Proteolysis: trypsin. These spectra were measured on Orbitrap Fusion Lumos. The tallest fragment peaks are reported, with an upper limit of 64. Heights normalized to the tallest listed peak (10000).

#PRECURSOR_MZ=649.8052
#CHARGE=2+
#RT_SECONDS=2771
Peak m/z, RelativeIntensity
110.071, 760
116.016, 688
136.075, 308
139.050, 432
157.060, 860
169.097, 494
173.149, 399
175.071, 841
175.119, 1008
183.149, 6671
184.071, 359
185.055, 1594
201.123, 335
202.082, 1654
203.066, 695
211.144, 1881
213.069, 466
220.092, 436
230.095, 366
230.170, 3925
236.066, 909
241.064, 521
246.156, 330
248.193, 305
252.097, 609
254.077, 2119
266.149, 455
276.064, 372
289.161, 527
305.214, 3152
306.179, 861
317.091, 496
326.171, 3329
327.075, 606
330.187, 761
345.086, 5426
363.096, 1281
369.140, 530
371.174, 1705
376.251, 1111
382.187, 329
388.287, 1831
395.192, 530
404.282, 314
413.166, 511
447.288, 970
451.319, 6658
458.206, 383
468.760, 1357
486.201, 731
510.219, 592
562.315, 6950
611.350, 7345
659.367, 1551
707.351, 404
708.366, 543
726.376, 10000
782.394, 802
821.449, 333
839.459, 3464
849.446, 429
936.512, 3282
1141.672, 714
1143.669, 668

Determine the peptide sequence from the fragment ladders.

Precursor (2+) at m/z 649.8052: neutral mass 1297.596 Da.

y series, read from the C-terminus, beginning at water plus a proton (19.018):
y1 451.319: +432.301 = K(+304.21)
y2 611.350: +160.031 = C(+57.02)
y3 726.376: +115.026 = D
y4 839.459: +113.083 = L/I
y5 936.512: +97.053 = P
The whole peptide (MH+) lies 362.09 above the last y ion, matching an open gap

b ladder from the N-terminus, baseline proton = 1.007:
b2 203.066: +202.059 = a gap that could be A + M, or D + S
b3 363.096: +160.030 = C(+57.02)

That gives {202.059}C(+57.02)PLDC(+57.02)K(+304.21); these steps do not settle the rest. Each L may be isoleucine.

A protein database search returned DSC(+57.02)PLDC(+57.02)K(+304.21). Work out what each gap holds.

Gap 202.059 -> DS (202.059)
The whole peptide comes to 1297.597 Da, against 1297.596 measured.

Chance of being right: 99%
Assignments: 175.071 (a2), 183.149 (internal-PL-CO), 185.055 (b2-H2O), 203.066 (b2), 211.144 (internal-PL), 276.064 (internal-DC(+57.02)), 305.214 (tag ion), 326.171 (internal-PLD), 345.086 (b3-H2O), 363.096 (b3), 371.174 (internal-C(+57.02)PL), 451.319 (y1), 458.206 (internal-SC(+57.02)PL), 468.760 (y5++), 486.201 (internal-C(+57.02)PLD), 611.350 (y2), 708.366 (y3-H2O), 726.376 (y3), 821.449 (y4-H2O), 839.459 (y4), 936.512 (y5)